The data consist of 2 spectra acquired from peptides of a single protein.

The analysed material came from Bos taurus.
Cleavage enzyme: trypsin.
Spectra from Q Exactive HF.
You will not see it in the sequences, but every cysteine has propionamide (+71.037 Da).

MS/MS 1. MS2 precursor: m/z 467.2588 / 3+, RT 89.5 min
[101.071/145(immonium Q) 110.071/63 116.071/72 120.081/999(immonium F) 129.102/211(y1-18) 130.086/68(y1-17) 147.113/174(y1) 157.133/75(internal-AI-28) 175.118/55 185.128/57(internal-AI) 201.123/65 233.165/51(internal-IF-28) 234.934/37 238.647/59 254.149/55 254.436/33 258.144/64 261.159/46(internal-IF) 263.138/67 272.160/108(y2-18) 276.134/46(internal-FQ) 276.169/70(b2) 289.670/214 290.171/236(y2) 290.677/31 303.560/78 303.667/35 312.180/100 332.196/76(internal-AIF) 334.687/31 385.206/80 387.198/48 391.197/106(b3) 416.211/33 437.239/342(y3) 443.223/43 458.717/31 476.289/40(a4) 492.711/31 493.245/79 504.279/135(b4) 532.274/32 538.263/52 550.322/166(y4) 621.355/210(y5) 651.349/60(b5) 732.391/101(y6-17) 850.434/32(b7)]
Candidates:
1. FKDIFQAIFE(me)K, 0.90

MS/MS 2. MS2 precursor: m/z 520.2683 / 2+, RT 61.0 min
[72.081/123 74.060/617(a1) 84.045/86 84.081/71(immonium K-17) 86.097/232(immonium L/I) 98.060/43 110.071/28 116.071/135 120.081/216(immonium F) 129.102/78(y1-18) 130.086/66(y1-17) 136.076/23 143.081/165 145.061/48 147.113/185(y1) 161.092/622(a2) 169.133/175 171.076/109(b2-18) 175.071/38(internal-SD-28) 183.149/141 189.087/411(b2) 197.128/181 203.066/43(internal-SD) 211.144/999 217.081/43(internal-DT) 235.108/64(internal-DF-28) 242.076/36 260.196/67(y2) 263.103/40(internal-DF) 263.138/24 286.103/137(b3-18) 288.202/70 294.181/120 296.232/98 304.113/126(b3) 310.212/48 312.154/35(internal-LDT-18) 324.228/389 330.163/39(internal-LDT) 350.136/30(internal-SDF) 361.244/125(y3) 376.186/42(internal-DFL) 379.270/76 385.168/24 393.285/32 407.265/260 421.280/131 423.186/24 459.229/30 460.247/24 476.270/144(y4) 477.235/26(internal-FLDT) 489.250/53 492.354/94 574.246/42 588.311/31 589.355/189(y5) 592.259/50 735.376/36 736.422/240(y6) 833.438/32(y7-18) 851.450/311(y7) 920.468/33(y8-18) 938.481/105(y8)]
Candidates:
1. TSDFLDTIK, 0.99

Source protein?
Isocitrate dehydrogenase [NADP], mitochondrial (IDH2, Q04467).

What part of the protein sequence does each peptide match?
FKDIFQAIFEK (262-272), TSDFLDTIK (434-442).

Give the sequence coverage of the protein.
20 of the 452 residues, or 4%.